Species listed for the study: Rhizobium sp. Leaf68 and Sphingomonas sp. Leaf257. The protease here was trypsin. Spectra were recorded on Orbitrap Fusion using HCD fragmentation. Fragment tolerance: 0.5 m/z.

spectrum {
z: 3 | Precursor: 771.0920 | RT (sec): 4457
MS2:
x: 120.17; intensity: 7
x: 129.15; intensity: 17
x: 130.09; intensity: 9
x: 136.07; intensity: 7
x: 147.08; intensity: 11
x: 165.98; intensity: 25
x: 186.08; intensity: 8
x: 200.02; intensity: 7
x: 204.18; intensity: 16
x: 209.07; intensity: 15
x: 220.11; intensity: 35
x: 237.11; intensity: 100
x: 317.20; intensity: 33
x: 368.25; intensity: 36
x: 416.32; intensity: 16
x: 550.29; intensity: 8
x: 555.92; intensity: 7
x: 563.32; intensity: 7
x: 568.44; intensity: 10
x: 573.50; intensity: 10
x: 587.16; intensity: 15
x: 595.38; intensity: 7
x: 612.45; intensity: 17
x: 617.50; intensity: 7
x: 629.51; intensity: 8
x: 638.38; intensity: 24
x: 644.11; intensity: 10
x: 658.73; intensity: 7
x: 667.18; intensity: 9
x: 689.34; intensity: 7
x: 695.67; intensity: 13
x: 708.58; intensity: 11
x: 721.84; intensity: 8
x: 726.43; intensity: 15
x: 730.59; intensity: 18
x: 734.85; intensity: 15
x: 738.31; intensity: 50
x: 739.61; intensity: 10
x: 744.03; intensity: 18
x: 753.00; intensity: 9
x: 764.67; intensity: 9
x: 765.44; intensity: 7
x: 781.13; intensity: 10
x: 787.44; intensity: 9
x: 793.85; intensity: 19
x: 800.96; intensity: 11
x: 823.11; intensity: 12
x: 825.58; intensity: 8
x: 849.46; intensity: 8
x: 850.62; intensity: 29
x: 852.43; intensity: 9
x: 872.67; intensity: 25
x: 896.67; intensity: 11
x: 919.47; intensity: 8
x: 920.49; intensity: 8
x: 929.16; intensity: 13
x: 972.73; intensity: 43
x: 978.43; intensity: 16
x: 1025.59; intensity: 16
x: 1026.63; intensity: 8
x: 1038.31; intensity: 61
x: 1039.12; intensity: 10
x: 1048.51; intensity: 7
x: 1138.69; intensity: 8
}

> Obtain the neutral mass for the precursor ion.
That works out to 2310.254 Da: (m/z − 1.00728) × 3.

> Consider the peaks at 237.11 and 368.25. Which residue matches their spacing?
A difference of 131.14 is observed; it matches methionine (M), residue mass 131.04.

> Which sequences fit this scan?
VHMSLVANPSHLEAVNPVVLGK, 99%

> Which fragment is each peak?
y1-H2O: 129.15
y1: 147.08
y2-H2O: 186.08
y2: 204.18
a2 or y4++: 209.07
b2: 237.11
y3: 317.20
b3: 368.25
y4: 416.32
b5-H2O: 550.29
b11++: 587.16
y6-NH3: 595.38
y6: 612.45
y12-H2O++: 629.51
y12++: 638.38
b12++: 644.11
b13++: 708.58
y7: 726.43
y14++: 730.59
b14-H2O++: 734.85
b7 or y21+++: 738.31
b14++: 744.03
y15++: 787.44
b15++: 793.85
y16++: 823.11
y8: 825.58
b16++: 850.62
b8: 852.43
y17++: 872.67
y9: 896.67
y18++: 929.16
y19++: 972.73
y10: 1025.59
y10 M+1: 1026.63
y20++: 1038.31
y11: 1138.69